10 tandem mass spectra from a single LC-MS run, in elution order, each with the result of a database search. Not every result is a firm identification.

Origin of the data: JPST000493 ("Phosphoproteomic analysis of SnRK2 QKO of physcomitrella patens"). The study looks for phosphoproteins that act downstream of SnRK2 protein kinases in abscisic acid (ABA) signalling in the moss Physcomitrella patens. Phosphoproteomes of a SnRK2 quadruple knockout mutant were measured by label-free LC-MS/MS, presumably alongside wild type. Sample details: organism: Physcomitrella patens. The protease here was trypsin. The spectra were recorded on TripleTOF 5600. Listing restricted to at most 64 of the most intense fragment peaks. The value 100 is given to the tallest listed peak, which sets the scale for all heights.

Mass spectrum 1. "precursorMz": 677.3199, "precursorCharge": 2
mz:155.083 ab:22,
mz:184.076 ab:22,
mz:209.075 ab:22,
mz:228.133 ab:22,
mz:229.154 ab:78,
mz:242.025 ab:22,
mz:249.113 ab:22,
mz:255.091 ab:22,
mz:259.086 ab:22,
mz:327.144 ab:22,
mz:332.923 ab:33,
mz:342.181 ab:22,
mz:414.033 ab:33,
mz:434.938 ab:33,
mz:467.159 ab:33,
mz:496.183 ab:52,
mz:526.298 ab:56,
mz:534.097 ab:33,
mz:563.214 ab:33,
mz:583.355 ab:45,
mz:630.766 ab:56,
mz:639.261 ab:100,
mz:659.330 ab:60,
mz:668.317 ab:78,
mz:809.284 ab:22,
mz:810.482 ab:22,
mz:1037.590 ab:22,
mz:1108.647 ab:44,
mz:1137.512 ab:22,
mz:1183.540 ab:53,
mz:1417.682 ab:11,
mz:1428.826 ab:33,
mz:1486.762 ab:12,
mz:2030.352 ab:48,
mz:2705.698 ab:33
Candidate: unidentified

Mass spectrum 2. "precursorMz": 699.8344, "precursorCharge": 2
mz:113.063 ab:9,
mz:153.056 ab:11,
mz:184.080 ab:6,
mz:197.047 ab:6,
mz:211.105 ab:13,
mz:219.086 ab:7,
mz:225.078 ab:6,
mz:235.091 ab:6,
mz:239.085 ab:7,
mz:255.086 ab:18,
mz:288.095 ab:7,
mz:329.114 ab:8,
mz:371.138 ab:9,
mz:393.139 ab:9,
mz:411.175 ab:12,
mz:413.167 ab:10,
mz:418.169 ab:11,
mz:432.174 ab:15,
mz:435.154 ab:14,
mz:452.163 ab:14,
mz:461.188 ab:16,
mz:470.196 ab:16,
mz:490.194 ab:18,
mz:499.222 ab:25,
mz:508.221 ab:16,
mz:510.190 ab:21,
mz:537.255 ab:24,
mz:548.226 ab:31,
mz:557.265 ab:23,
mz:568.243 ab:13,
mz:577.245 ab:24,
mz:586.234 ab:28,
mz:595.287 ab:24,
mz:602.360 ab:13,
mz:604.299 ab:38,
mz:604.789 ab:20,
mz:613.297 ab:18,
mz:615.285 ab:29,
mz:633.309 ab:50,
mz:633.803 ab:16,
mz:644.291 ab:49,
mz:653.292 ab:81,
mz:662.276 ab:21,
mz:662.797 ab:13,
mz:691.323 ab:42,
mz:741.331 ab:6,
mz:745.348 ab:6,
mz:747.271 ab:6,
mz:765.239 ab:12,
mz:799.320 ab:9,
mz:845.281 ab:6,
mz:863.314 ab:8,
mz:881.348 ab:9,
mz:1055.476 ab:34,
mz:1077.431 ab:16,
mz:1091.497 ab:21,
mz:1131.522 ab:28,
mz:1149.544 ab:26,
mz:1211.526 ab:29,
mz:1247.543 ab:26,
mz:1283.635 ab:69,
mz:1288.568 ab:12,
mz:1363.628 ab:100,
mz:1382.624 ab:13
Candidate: unassigned

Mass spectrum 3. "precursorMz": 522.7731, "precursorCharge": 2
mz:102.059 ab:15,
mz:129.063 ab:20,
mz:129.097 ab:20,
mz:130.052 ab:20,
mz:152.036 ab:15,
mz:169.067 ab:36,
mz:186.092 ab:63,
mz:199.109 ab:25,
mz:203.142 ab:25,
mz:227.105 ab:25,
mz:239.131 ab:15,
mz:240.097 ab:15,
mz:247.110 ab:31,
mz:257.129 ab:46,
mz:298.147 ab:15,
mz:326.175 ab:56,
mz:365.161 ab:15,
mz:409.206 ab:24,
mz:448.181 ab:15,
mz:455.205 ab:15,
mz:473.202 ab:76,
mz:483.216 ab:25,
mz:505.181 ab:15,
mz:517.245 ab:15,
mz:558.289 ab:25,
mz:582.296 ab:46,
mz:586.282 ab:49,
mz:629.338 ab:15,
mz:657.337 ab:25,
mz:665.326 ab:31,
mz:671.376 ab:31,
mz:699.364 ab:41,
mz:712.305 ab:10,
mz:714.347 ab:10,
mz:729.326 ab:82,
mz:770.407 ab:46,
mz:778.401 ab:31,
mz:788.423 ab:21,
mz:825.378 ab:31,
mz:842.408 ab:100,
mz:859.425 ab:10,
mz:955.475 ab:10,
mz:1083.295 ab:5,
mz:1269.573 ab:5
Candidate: unknown

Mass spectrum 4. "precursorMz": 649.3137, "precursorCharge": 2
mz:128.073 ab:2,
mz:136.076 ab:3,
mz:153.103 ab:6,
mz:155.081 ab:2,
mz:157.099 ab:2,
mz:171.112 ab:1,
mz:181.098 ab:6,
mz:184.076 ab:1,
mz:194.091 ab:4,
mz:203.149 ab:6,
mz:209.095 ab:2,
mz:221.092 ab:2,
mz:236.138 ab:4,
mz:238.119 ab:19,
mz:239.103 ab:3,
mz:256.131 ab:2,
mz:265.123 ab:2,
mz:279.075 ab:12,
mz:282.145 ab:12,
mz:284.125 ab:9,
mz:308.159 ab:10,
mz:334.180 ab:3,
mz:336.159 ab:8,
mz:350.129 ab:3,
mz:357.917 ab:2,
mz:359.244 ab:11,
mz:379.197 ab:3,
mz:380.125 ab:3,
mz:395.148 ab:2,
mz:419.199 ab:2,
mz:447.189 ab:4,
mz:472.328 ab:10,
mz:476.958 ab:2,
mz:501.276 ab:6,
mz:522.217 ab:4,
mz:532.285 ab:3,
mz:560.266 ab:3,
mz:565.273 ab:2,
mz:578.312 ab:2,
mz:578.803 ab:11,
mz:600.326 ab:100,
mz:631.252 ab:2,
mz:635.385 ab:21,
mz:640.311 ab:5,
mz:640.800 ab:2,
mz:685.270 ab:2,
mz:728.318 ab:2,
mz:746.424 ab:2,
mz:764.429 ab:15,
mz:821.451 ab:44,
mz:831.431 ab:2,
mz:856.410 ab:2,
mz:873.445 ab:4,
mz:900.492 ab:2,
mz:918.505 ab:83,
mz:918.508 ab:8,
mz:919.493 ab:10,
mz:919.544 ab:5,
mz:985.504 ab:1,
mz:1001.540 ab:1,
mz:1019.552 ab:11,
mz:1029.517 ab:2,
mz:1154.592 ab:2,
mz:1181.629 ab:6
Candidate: unassigned

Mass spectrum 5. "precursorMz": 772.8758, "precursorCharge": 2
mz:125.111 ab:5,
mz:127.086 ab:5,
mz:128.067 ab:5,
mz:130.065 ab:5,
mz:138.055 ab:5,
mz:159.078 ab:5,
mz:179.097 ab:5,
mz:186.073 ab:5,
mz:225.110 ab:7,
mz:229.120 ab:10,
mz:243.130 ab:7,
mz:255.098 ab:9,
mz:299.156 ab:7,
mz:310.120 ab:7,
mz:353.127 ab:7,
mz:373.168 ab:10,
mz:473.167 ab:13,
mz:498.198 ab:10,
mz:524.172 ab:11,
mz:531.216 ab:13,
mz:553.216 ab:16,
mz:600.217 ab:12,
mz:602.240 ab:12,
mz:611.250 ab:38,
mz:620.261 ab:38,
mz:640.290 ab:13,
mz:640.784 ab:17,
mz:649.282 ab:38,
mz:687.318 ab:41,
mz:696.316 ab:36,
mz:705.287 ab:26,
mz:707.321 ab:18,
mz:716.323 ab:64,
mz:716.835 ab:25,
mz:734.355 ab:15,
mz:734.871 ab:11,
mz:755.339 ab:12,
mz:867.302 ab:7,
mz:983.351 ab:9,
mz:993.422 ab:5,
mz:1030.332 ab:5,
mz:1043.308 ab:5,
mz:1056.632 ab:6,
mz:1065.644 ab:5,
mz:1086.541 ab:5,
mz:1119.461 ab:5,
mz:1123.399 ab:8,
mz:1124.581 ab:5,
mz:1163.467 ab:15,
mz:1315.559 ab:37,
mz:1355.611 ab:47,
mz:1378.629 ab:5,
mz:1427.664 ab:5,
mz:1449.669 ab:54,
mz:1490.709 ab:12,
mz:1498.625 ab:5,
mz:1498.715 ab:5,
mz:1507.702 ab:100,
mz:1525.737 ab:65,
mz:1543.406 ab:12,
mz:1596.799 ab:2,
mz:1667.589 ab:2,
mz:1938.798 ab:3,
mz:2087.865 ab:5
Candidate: none found

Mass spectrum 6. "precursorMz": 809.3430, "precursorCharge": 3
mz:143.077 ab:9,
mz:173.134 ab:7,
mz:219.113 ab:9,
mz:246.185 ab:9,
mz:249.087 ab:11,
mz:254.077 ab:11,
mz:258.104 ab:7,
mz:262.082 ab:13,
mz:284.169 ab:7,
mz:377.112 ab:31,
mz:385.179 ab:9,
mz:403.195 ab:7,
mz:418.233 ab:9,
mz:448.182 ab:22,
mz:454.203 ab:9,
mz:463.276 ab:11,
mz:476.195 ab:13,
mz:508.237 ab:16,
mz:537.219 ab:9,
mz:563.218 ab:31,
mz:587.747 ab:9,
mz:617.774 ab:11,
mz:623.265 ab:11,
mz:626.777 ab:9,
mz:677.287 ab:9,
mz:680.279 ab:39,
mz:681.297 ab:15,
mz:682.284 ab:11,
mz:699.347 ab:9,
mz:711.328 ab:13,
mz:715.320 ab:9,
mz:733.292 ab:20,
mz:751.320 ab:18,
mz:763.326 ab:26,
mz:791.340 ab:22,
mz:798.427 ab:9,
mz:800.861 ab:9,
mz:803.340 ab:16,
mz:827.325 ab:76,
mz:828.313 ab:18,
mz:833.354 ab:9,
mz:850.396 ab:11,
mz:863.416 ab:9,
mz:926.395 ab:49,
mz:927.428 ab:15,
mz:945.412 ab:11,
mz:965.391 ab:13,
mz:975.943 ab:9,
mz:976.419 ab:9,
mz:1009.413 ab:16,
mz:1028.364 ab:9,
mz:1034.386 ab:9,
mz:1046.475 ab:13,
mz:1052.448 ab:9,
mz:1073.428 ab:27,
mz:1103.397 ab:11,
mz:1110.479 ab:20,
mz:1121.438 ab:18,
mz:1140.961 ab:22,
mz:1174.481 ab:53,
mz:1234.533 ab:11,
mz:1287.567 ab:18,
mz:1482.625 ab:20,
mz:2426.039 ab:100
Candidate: no confident match

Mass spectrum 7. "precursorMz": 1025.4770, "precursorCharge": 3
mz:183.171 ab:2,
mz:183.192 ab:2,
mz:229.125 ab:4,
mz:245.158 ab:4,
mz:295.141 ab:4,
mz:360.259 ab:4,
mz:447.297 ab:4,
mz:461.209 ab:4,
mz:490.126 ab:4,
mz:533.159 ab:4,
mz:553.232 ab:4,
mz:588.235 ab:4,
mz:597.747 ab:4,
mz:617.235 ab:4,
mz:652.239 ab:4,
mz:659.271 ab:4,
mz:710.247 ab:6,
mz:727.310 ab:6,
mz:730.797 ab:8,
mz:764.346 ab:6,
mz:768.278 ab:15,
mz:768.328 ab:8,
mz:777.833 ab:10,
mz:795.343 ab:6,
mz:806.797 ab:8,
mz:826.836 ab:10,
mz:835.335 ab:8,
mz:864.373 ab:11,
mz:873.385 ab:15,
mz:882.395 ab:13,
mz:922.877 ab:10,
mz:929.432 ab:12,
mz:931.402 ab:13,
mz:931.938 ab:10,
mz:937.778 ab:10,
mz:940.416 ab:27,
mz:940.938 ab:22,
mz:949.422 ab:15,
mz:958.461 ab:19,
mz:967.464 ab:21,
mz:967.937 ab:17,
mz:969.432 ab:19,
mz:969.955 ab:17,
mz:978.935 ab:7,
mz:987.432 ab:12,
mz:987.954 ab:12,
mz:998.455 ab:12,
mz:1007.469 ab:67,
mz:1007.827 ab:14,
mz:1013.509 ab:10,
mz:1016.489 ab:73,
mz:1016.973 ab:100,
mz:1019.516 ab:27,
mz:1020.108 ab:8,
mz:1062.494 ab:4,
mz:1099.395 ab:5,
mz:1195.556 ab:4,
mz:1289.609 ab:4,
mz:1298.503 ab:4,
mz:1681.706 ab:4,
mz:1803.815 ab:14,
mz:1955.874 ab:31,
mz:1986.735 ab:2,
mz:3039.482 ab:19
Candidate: unknown

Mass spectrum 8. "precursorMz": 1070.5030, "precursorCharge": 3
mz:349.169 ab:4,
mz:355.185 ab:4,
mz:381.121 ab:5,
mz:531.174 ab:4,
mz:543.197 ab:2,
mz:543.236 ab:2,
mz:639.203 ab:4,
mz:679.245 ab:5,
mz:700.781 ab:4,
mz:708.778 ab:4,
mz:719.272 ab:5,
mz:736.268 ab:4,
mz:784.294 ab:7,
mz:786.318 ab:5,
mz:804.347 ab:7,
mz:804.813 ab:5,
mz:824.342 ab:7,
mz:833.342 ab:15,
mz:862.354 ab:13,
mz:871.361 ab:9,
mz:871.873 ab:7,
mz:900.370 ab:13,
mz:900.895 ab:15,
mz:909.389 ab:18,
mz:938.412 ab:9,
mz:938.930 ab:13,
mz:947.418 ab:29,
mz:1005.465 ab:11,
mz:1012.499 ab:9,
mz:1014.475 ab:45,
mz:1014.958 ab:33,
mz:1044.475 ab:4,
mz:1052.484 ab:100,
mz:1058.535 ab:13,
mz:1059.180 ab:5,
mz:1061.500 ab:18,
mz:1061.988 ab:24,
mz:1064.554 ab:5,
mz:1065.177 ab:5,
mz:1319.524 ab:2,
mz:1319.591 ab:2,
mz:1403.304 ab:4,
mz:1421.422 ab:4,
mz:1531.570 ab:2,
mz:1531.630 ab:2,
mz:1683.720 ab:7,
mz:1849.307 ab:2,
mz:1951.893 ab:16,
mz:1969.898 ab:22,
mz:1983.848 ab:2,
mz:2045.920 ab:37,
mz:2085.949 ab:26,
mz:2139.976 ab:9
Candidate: no peptide assigned

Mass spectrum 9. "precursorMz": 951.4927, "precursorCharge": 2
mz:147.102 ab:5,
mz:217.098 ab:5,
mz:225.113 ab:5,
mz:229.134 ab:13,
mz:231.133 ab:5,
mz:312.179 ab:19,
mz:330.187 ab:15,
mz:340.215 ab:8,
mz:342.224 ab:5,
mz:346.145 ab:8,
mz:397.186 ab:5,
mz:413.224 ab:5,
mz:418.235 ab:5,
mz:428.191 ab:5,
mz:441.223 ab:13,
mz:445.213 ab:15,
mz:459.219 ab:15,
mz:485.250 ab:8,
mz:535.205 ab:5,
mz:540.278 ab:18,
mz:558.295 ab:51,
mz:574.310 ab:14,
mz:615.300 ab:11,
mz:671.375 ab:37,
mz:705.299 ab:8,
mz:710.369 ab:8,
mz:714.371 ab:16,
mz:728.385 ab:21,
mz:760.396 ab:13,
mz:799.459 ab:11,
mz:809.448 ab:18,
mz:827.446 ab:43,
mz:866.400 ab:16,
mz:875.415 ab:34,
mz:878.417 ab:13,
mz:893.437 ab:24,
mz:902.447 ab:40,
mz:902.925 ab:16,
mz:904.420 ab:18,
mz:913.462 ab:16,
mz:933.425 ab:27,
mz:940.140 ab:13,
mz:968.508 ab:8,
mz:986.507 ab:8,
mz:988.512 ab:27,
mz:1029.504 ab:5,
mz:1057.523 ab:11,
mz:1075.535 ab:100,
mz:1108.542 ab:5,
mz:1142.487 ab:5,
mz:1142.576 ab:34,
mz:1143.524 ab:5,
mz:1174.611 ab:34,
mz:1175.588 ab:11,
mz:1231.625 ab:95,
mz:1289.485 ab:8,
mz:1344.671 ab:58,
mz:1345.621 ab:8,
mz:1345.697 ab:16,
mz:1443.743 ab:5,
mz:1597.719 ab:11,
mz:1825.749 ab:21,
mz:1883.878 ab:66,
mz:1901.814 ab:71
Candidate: none found

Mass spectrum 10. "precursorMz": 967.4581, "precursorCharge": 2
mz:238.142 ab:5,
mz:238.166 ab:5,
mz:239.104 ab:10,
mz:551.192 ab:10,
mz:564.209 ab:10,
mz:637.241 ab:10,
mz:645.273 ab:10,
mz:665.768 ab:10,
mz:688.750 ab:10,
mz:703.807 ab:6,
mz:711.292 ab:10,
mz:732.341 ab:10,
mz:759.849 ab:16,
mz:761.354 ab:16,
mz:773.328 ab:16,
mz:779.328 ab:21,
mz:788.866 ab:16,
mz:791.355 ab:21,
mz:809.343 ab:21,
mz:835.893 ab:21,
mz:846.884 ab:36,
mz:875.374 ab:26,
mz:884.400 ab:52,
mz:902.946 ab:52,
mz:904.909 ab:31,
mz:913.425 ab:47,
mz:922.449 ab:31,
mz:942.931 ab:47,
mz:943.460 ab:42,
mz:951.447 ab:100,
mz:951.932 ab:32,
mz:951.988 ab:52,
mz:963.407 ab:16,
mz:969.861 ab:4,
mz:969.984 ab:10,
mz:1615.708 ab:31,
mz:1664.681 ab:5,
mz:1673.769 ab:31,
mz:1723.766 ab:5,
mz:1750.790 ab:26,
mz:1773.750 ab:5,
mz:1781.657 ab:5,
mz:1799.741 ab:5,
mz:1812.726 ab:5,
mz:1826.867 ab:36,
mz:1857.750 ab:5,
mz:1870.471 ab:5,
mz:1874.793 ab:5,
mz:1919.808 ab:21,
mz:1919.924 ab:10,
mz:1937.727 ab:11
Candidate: not identified